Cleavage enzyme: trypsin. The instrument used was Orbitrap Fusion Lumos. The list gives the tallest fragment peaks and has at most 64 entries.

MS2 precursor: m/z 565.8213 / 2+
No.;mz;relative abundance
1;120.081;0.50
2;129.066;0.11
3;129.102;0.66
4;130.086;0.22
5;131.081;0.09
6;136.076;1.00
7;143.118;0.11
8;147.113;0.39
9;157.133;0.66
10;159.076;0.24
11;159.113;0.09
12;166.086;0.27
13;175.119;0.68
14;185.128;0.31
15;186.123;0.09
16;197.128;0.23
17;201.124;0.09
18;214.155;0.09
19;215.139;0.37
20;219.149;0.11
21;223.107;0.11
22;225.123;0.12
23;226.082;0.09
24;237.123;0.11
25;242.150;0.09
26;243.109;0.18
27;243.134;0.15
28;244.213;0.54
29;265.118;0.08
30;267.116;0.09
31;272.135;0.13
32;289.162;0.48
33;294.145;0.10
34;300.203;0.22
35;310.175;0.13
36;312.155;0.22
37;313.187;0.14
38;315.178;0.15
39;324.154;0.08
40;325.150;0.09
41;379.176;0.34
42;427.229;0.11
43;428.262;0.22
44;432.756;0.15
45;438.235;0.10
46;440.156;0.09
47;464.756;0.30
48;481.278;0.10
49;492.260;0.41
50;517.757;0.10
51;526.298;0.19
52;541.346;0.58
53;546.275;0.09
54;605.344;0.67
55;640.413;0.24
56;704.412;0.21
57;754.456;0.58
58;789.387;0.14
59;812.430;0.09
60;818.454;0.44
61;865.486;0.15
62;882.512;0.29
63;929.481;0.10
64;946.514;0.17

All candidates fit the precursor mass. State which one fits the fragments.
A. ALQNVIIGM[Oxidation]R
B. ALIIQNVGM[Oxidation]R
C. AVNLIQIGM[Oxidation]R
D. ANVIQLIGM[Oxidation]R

(A)

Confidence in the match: firm, 99%
Ion assignments:
- y1, 175.119
- y5, 605.344
- a2, 157.133
- y7-CH4SO, 754.456
- y5-CH4SO, 541.346
- y7, 818.454
- y4, 492.260
- y3, 379.176
- b2, 185.128
- y8-CH4SO, 882.512
- y6-CH4SO, 640.413
- y4-CH4SO, 428.262
- y6, 704.412
- b5, 526.298
- y8, 946.514
- y3-CH4SO, 315.178
- b3, 313.187
- b4, 427.229
- y8-NH3, 929.481